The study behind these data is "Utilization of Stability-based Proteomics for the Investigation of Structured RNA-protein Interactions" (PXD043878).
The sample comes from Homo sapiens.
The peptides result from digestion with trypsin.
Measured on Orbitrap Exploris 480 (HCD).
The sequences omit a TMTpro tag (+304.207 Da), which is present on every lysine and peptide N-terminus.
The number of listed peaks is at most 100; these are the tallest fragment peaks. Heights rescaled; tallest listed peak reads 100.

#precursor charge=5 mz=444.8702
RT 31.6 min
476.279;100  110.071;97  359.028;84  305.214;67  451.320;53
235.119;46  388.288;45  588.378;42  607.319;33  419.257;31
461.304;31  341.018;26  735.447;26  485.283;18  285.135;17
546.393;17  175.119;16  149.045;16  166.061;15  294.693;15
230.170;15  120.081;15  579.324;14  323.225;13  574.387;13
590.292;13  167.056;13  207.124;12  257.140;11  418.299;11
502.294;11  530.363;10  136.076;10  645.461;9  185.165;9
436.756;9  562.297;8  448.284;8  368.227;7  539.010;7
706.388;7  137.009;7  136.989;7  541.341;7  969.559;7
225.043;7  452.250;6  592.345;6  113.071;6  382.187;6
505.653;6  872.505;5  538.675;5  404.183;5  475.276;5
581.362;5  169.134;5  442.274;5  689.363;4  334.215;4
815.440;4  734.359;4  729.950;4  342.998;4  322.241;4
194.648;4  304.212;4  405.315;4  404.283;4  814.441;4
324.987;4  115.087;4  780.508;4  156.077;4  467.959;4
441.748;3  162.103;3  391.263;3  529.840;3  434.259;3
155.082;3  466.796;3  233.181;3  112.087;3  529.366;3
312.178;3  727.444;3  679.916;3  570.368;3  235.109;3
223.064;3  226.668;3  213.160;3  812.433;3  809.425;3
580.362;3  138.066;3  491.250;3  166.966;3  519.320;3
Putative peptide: NGMVLKPHFHK
Chance of being right: 99%
Also possible: none
Chemical formula: C84[13C]21H169N21[15N]6O22S
Mass error: -1.6 ppm
Share of listed intensity explained: 59%
Backbone bonds with an ion: 10 of 10
Protein match: Large ribosomal subunit protein eL13 (RPL13, P26373)
Species: Homo sapiens
Observed mass: 2219.315 Da
Residues whose order the peaks leave open: none
Labelled peaks:
| m/z | ion |
|---|---|
| 110.071 | immonium H |
| 120.081 | immonium F |
| 185.165 | internal-VL-CO |
| 207.124 | internal-PH-CO |
| 213.160 | internal-VL |
| 235.119 | internal-PH |
| 257.140 | internal-HF-CO |
| 285.135 | internal-HF |
| 294.693 | y2(2+) |
| 305.214 | whole tag |
| 368.227 | y3(2+) |
| 382.187 | internal-PHF |
| 391.263 | a1 |
| 419.257 | b1 |
| 436.756 | y4(2+) |
| 448.284 | a2 |
| 451.320 | y1 |
| 467.959 | y6(3+) |
| 476.279 | b2 |
| 485.283 | y5(2+) |
| 505.653 | y7(3+) |
| 530.363 | internal-KP |
| 538.675 | y8(3+) |
| 539.010 | y8(3+)+i |
| 546.393 | internal-LK |
| 570.368 | y2-H2O |
| 579.324 | a3 |
| 588.378 | y2 |
| 590.292 | b3-NH3 |
| 607.319 | b3 |
| 645.461 | internal-VLK |
| 689.363 | b4-NH3 |
| 706.388 | b4 |
| 735.447 | y3 |
| 780.508 | internal-LKPH |
| 872.505 | y4 |
| 969.559 | y5 |